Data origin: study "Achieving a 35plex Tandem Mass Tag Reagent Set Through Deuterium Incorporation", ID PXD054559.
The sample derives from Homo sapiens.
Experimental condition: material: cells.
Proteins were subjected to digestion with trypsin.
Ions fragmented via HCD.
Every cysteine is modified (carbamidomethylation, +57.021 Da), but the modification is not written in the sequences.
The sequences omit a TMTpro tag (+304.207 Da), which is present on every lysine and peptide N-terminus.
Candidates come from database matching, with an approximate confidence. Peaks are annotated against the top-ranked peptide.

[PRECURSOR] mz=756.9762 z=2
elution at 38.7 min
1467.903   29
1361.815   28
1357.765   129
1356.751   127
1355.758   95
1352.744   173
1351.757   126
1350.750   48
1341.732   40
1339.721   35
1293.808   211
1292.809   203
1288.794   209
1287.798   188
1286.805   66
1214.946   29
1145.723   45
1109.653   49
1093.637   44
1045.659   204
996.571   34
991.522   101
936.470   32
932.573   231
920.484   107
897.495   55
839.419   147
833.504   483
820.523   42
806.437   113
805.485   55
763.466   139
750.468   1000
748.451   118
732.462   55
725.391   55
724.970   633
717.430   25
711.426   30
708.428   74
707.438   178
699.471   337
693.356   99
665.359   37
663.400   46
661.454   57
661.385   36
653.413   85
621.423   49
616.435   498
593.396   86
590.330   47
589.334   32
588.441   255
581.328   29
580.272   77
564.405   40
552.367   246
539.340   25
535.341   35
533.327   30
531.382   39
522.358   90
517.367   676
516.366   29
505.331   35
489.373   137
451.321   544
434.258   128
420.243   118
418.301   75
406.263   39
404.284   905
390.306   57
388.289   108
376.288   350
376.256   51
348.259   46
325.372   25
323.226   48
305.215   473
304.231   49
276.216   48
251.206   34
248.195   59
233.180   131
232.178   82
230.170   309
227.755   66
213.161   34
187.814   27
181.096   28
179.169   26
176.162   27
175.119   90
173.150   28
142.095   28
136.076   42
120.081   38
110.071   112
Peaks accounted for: whole tag at 305.215, a1 at 376.288, b1 at 404.284, y1 at 451.321, a2 at 489.373, b2 at 517.367, y2-NH3 at 535.341, y2 at 552.367, a3 at 588.441, b3 at 616.435, y3 at 653.413, b4-CH4SO at 699.471, p-CH4SO^2 at 724.970, y4-H2O at 732.462, p-NH3^2 at 748.451, y4 at 750.468, b4 at 763.466, y5-CH4SO at 833.504, y5 at 897.495, y6-CH4SO at 932.573, y6 at 996.571, y7-CH4SO at 1045.659, y7 at 1109.653
Suggested sequence: VIVM(+15.99)PTTK
Assignment confidence: 90%
Other candidates: none
PTMs: oxidation on M4
Molecular formula: C56[13C]14H123N11[15N]4O18S
Calculated monoisotopic mass: 1511.9242 Da
Explained intensity: 57%
Bonds covered: 7 of 7
Source protein: Isoleucine--tRNA ligase, mitochondrial (IARS2, Q9NSE4)
Position in protein: 977-984
Observed mass: 1511.938 Da